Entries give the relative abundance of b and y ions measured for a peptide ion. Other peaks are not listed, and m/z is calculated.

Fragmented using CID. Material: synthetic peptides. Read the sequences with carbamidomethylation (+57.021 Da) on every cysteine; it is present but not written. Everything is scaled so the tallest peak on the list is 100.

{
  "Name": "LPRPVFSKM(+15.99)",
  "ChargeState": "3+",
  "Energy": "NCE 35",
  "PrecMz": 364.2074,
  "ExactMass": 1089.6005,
  "peakList": [[166.053, 5, "y1"], [184.126, 1, "b3++"], [191.094, 1, "y3++"], [211.144, 1, "b2"], [232.653, 1, "b4++"], [264.628, 3, "y4++"], [282.187, 4, "b5++"], [294.148, 1, "y2"], [314.162, 1, "y5++"], [355.721, 5, "b6++"], [367.245, 1, "b3"], [381.180, 4, "y3"], [399.237, 1, "b7++"], [440.739, 7, "y7++"], [463.285, 2, "b8++"], [464.298, 1, "b4"], [489.266, 100, "y8++"], [528.249, 4, "y4"], [563.366, 3, "b5"], [627.317, 1, "y5"], [710.435, 1, "b6"], [724.370, 1, "y6"], [797.467, 1, "b7"]]
}

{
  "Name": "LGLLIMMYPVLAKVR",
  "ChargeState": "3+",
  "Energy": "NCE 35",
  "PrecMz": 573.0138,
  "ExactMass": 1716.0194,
  "peakList": [[171.113, 1, "b2"], [175.119, 2, "y1"], [237.163, 1, "y4++"], [274.187, 2, "y2"], [284.197, 20, "b3"], [293.705, 1, "y5++"], [343.240, 1, "y6++"], [391.766, 7, "y7++"], [397.281, 25, "b4"], [402.282, 2, "y3"], [473.298, 19, "y8++"], [473.319, 19, "y4"], [510.365, 28, "b5"], [586.404, 2, "y5"], [604.338, 92, "y10++"], [641.405, 8, "b6"], [660.880, 90, "y11++"], [685.472, 2, "y6"], [717.422, 100, "y12++"], [771.961, 3, "b14++"], [772.446, 9, "b7"], [773.964, 20, "y13++"], [782.525, 5, "y7"], [802.475, 37, "y14++"], [935.509, 1, "b8"], [945.588, 2, "y8"], [1032.562, 1, "b9"], [1076.629, 1, "y9"], [1131.630, 1, "b10"], [1207.669, 1, "y10"], [1244.714, 1, "b11"], [1315.752, 1, "b12"]]
}

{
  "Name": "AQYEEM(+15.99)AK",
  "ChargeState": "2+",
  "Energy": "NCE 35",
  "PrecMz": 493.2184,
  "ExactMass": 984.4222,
  "peakList": [[147.113, 1, "y1"], [200.103, 29, "b2"], [218.150, 1, "y2"], [312.139, 1, "y5++"], [363.166, 7, "b3"], [365.185, 2, "y3"], [393.671, 2, "y6++"], [457.700, 4, "y7++"], [621.251, 2, "b5"], [623.271, 16, "y5"], [768.287, 3, "b6"], [786.334, 100, "y6"], [839.324, 2, "b7"], [914.392, 1, "y7"]]
}

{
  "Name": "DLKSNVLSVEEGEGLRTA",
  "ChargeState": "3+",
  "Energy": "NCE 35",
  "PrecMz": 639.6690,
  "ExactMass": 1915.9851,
  "peakList": [[179.110, 1, "b3++"], [191.103, 3, "y2"], [229.118, 1, "b2"], [259.158, 1, "y5++"], [329.182, 4, "b6++"], [347.204, 17, "y3"], [352.190, 1, "y7++"], [357.213, 1, "b3"], [385.724, 1, "b7++"], [416.712, 1, "y8++"], [429.240, 3, "b8++"], [444.245, 1, "b4"], [460.288, 3, "y4"], [478.774, 3, "b9++"], [481.233, 2, "y9++"], [517.309, 8, "y5"], [543.295, 7, "b10++"], [558.288, 5, "b5"], [574.283, 2, "y11++"], [607.817, 8, "b11++"], [630.825, 21, "y12++"], [646.352, 2, "y6"], [657.357, 4, "b6"], [680.359, 1, "y13++"], [700.849, 6, "b13++"], [703.373, 5, "y7"], [729.360, 8, "b14++"], [737.381, 2, "y14++"], [770.441, 5, "b7"], [785.902, 34, "b15++"], [832.416, 3, "y8"], [844.944, 3, "y16++"], [857.473, 4, "b8"], [863.952, 100, "b16++"], [901.486, 1, "y17++"], [914.476, 11, "b17++"], [956.541, 3, "b9"], [961.458, 2, "y9"], [1060.527, 2, "y10"], [1085.584, 1, "b10"], [1147.559, 1, "y11"], [1214.626, 1, "b11"], [1271.648, 1, "b12"], [1359.711, 1, "y13"]]
}

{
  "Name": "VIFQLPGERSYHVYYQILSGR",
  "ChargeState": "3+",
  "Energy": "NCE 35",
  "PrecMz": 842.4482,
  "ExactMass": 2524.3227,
  "peakList": [[273.174, 1, "y5++"], [319.172, 1, "y3"], [337.203, 1, "y6++"], [360.228, 2, "b3"], [432.257, 2, "y4"], [488.287, 4, "b4"], [500.267, 1, "y8++"], [545.341, 4, "y5"], [564.314, 1, "b10++"], [601.371, 6, "b5"], [618.330, 6, "y10++"], [673.399, 5, "y6"], [698.424, 2, "b6"], [699.862, 5, "y11++"], [714.375, 11, "b12++"], [743.378, 2, "y12++"], [755.445, 2, "b7"], [763.909, 17, "b13++"], [821.428, 7, "y13++"], [836.462, 6, "y7"], [845.441, 1, "b14++"], [884.488, 3, "b8"], [885.950, 3, "y14++"], [914.460, 3, "y15++"], [926.973, 4, "b15++"], [962.987, 100, "y16++"], [991.002, 5, "b16++"], [999.526, 19, "y8"], [1040.589, 1, "b9"], [1047.544, 5, "b17++"], [1098.594, 7, "y9"], [1104.086, 3, "b18++"], [1127.621, 2, "b10"], [1213.634, 2, "y20++"], [1235.653, 2, "y10"], [1290.684, 3, "b11"], [1398.716, 1, "y11"], [1427.743, 1, "b12"], [1485.749, 1, "y12"], [1526.811, 1, "b13"], [1689.875, 1, "b14"], [1852.938, 1, "b15"]]
}